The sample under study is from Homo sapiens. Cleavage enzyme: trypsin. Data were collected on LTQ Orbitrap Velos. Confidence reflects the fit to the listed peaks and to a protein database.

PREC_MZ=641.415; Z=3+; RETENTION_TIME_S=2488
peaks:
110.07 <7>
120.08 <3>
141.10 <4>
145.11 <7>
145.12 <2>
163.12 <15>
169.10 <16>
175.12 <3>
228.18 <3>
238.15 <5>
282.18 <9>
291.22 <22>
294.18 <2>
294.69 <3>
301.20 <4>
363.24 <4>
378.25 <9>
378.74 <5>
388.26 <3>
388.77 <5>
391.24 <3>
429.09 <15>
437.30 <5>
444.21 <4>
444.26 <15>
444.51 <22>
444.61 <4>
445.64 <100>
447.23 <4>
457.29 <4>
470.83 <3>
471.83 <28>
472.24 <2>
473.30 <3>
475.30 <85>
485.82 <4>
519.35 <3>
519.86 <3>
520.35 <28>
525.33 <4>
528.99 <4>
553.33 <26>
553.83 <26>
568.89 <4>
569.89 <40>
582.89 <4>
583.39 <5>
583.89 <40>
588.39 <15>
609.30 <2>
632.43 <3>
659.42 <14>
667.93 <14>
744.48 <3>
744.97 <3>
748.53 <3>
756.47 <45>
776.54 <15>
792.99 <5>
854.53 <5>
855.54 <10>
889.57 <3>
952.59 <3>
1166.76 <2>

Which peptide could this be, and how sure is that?
[iTRAQ4plex]-SK[iTRAQ4plex]K[iTRAQ4plex]PPPVPALPSK[iTRAQ4plex]
Confidence in the match: near certain

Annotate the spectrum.
475.30 [y3], 756.47 [y6], 583.89 [b7(2+)], 291.22 [y1], 169.10 [int PA], 588.39 [y4], 776.54 [b3], 667.93 [b9(2+)], 659.42 [y5], 855.54 [y7], 378.25 [y2], 282.18 [int PAL], 145.11 [cleaved tag], 378.74 [y6(2+)], 388.77 [b3(2+)], 238.15 [y3(2+)], 437.30 [b4(2+)], 525.33 [y9(2+)], 141.10 [int PA-CO], 485.82 [b5(2+)], 457.29 [y3-H2O], 391.24 [int PPPV], 294.69 [y4(2+)], 952.59 [y8], 294.18 [int PPV], 1166.76 [b7]

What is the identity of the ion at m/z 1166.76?
The ion b7 gives the peak at m/z 1166.76; it corresponds to the first 7 residues (SKKPPPV), charge 1+.

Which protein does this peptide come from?
E3 ubiquitin/ISG15 ligase TRIM25 (TRIM25, Q14258), residues 390 to 402.